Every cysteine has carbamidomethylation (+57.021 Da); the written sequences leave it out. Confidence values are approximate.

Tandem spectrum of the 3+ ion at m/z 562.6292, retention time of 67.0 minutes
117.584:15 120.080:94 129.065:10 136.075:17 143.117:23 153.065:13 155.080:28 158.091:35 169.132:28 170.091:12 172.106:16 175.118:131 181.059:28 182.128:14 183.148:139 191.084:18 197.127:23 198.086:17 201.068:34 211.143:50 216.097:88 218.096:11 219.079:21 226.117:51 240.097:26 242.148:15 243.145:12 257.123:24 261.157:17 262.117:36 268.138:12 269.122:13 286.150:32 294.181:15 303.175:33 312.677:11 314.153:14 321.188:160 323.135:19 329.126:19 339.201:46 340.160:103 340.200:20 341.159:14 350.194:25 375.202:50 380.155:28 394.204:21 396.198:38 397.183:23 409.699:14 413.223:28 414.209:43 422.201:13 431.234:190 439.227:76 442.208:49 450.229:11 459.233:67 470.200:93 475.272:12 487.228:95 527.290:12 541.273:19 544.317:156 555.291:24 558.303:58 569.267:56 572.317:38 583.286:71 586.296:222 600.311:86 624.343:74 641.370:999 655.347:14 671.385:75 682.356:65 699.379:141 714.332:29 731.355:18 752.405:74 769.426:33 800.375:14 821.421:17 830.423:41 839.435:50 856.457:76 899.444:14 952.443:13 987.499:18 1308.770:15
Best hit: VPGANFLMSQPIQQR
Chance of being right: 99%
PTMs: none
Monoisotopic mass: 1684.8719 Da
Bond coverage: 11 of 14
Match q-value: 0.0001
Protein match: Cation efflux system protein CzcA (czcA, A0A0K2GDU9)
Protein positions: 655-669
Taxon: Nitrospira moscoviensis
Observed mass: 1684.866 Da
Residues whose order the peaks leave open: V1-P2, G3-N5
Fragment matches: 175.12 = y1+, 303.18 = y2+, 431.23 = y3+, 544.32 = y4+, 641.37 = y5+, 321.19 = y5++, 769.43 = y6+, 856.46 = y7+, 987.50 = y8+, 197.13 = b2+, 439.23 = b5+, 586.30 = b6+, 699.38 = b7+, 830.42 = b8+, 158.09 = y1-NH3+, 286.15 = y2-NH3+, 413.22 = y3-H2O+, 414.21 = y3-NH3+, 527.29 = y4-NH3+, 624.34 = y5-NH3+, 312.68 = y5-NH3++, 752.41 = y6-NH3+, 839.44 = y7-NH3+, 422.20 = b5-NH3+, 569.27 = b6-NH3+, 682.36 = b7-NH3+, 899.44 = b9-H2O+, 169.13 = a2+, 558.30 = a6+, 671.39 = a7+, 129.07 = GA internal, 155.08 = PG internal, 183.15 = PI-CO internal, 191.08 = MS-CO internal, 198.09 = SQ-H2O internal, 201.07 = MS-H2O internal, 211.14 = PI internal, 216.10 = SQ internal, 219.08 = MS internal, 226.12 = QP internal, 242.15 = IQ internal, 257.12 = QQ internal, 261.16 = FL internal, 262.12 = NF internal, 339.20 = QPI internal, 340.16 = PGAN internal, 375.20 = NFL internal, 487.23 = PGANF internal, 600.31 = PGANFL internal, 120.08 = immonium F

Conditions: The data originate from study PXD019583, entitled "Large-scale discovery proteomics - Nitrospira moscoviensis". Sample from Nitrospira moscoviensis. The digesting enzyme was trypsin. Instrument: Q Exactive.